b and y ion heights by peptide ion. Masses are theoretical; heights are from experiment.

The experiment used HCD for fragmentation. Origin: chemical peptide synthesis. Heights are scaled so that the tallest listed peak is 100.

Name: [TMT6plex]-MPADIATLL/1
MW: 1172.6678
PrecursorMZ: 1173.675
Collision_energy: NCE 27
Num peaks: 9
361.2107 57 b(1)
458.2635 3 b(2)
529.3006 12 b(3)
644.3275 100 b(4)
757.4116 54 b(5)
813.4716 33 y(8)
828.4487 58 b(6)
929.4964 57 b(7)
1042.5804 70 b(8)

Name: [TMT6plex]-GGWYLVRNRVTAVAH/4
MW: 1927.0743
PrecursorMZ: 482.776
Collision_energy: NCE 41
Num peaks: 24
156.0768 100 y(1)
227.1139 16 y(2)
287.1917 3 b(1)
326.1823 2 y(3)
344.2131 13 b(2)
397.2194 1 y(4)
444.5893 6 b(9)^3
477.6121 1 b(10)^3
498.2671 1 y(5)
511.2947 12 b(11)^3
512.2939 1 y(9)^2
528.9634 1 y(13)^3
530.2924 25 b(3)
534.9737 13 b(12)^3
567.9965 13 b(13)^3
588.3298 2 b(8)^2
591.6755 4 b(14)^3
597.3355 3 y(6)
666.3804 2 b(9)^2
693.3558 13 b(4)
753.4366 1 y(7)
766.4384 2 b(11)^2
801.9570 3 b(12)^2
806.4398 3 b(5)

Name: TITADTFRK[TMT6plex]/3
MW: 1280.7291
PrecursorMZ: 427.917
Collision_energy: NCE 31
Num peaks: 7
215.1390 5 b(2)
376.2757 4 y(1)
390.7501 15 y(4)^2
448.2636 3 y(5)^2
483.7821 9 y(6)^2
534.3060 100 y(7)^2
590.8480 5 y(8)^2

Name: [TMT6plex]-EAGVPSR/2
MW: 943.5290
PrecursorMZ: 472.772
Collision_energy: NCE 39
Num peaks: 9
175.1190 44 y(1)
359.2128 31 b(1)
430.2499 9 b(2)
458.2722 4 y(4)
487.2714 59 b(3)
515.2936 8 y(5)
586.3398 100 b(4)
683.3926 3 b(5)
770.4246 9 b(6)

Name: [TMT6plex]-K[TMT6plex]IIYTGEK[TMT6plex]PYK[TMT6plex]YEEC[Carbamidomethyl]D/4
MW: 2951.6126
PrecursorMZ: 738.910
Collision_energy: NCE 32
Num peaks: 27
134.0448 3 y(1)
294.0754 13 y(2)
294.2177 38 b(1)^2
350.7597 64 b(2)^2
407.3018 100 b(3)^2
423.1180 4 y(3)
488.8334 35 b(4)^2
539.3572 18 b(5)^2
541.0146 40 b(8)^3
567.8680 8 b(6)^2
587.4281 9 b(1)
627.7200 5 b(10)^3
632.3893 24 b(7)^2
666.8026 10 y(8)^2
746.8059 11 b(11)^3
811.0182 18 b(8)^2
813.5963 8 b(3)
844.1746 8 b(13)^3
845.4316 20 y(9)^2
938.4636 12 y(11)^2
988.9874 19 y(12)^2
1070.5190 37 y(13)^2
1072.4818 7 y(6)
1127.0612 17 y(14)^2
1183.6031 11 y(15)^2
1263.7712 5 b(7)
1332.5979 18 y(8)

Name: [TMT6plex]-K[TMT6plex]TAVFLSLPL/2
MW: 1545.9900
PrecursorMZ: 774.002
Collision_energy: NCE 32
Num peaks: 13
229.1547 69 y(2)
342.2387 4 y(3)
503.3285 19 b(5)^2
559.8705 33 b(6)^2
587.4281 2 b(1)
603.3865 100 b(7)^2
659.9286 22 b(8)^2
759.5129 2 b(3)
858.5813 4 b(4)
1005.6497 3 b(5)
1118.7338 4 b(6)
1205.7659 11 b(7)
1318.8499 7 b(8)